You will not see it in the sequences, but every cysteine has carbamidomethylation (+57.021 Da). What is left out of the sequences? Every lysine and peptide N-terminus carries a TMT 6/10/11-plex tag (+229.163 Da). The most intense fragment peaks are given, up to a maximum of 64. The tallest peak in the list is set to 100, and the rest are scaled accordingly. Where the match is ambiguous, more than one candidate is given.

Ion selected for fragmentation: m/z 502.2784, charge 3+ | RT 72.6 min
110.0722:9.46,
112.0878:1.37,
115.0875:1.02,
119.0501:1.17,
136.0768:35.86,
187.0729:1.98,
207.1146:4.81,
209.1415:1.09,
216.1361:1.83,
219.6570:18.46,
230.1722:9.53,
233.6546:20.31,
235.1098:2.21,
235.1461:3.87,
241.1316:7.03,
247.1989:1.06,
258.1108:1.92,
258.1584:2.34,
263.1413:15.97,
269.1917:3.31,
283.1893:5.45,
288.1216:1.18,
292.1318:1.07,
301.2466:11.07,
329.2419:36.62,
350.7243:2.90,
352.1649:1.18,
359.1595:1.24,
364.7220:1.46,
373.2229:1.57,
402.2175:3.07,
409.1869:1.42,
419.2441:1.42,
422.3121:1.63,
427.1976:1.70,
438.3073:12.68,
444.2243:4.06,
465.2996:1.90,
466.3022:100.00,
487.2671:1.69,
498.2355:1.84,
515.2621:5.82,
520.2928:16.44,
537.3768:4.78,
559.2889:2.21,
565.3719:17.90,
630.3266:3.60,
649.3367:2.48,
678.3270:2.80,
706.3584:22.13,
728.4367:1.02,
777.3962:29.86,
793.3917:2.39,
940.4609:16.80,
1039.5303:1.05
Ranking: {"VHVYAGETRPF": 0.99}
Modified residues: only the fixed ones; Elemental formula: C67[13C]4H106N17[15N]O18; Precursor mass error: +6.4 ppm; Share of listed intensity explained: 85%; Backbone bonds with an ion: 9 of 10; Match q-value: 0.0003; Protein match: Methylthioribose-1-phosphate isomerase (mtnA, B8FRM1); Species: Desulfitobacterium hafniense; Measured neutral mass: 1503.813 Da; Specificity: one end was not made by the enzyme
Ion assignments:
110.0722:9.46 "immonium H",
112.0878:1.37 "immonium R-NH3",
115.0875:1.02 "unknown",
119.0501:1.17 "unknown",
136.0768:35.86 "immonium Y",
187.0729:1.98 "internal-GE",
207.1146:4.81 "internal-YA-CO",
209.1415:1.09 "unknown",
216.1361:1.83 "unknown",
219.6570:18.46 "unknown",
230.1722:9.53 "intact tag",
233.6546:20.31 "b2²⁺",
235.1098:2.21 "internal-YA",
235.1461:3.87 "unknown",
241.1316:7.03 "unknown",
247.1989:1.06 "unknown",
258.1108:1.92 "internal-AGE",
258.1584:2.34 "internal-TR",
263.1413:15.97 "y2",
269.1917:3.31 "unknown",
283.1893:5.45 "b3²⁺",
288.1216:1.18 "internal-GET",
292.1318:1.07 "internal-YAG",
301.2466:11.07 "a1",
329.2419:36.62 "b1",
350.7243:2.90 "unknown",
352.1649:1.18 "unknown",
359.1595:1.24 "internal-AGET",
364.7220:1.46 "b4²⁺",
373.2229:1.57 "unknown",
402.2175:3.07 "y3-NH3",
409.1869:1.42 "unknown",
419.2441:1.42 "y3",
422.3121:1.63 "unknown",
427.1976:1.70 "unknown",
438.3073:12.68 "a2",
444.2243:4.06 "internal-GETR",
465.2996:1.90 "unknown",
466.3022:100.00 "b2",
487.2671:1.69 "unknown",
498.2355:1.84 "unknown",
515.2621:5.82 "unknown",
520.2928:16.44 "y4",
537.3768:4.78 "a3",
559.2889:2.21 "unknown",
565.3719:17.90 "b3",
630.3266:3.60 "unknown",
649.3367:2.48 "y5",
678.3270:2.80 "unknown",
706.3584:22.13 "y6",
728.4367:1.02 "b4",
777.3962:29.86 "y7",
793.3917:2.39 "unknown",
940.4609:16.80 "y8",
1039.5303:1.05 "y9"

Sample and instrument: Taxonomy: Desulfitobacterium hafniense DCB-2. Sample details: strain: DCB-2; material: cells; extract: OFF-Gel peptide fraction; fraction: 09. Protein digestion was performed with trypsin. For these measurements the instrument was Orbitrap Fusion Lumos and fragmentation was done by HCD.